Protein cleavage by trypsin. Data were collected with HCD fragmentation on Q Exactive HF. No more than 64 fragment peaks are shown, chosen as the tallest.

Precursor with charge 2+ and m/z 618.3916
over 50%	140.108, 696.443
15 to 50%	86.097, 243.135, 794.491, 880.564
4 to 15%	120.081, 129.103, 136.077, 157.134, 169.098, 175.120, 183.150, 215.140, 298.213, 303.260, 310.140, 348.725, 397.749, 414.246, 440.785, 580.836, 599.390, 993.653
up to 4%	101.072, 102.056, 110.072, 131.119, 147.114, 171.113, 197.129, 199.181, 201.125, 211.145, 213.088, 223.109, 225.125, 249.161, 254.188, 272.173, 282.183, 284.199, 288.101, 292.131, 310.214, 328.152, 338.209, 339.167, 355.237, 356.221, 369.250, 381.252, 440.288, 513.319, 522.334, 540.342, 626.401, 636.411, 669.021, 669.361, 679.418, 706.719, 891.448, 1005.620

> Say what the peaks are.
175.120: y(1) +R | 599.390: y(5) | 696.443: y(6) +P | 348.725: y(6)++ | 880.564: y(7) +K[+56.0262] | 440.785: y(7)++ | 993.653: y(8) +I | 243.135: b(2) +EL | 356.221: b(3) +I | 540.342: b(4) +K[+56.0262] | 679.418: y(6)-NH3 | 225.125: b(2)-H2O | 338.209: b(3)-H2O | 522.334: b(4)-H2O | 102.056: a(1) | 215.140: a(2) | 254.188: K[+56.0262]P-CO internal | 282.183: K[+56.0262]P internal | 298.213: IK[+56.0262] internal | 86.097: immonium L/I

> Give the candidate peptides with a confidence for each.
ELIK[+56.0262]PPTILR (0.90)

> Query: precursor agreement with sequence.
Taking 618.3897 as the calculated m/z, the error equals +3.0 ppm.

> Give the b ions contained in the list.
b2, b3 and b4.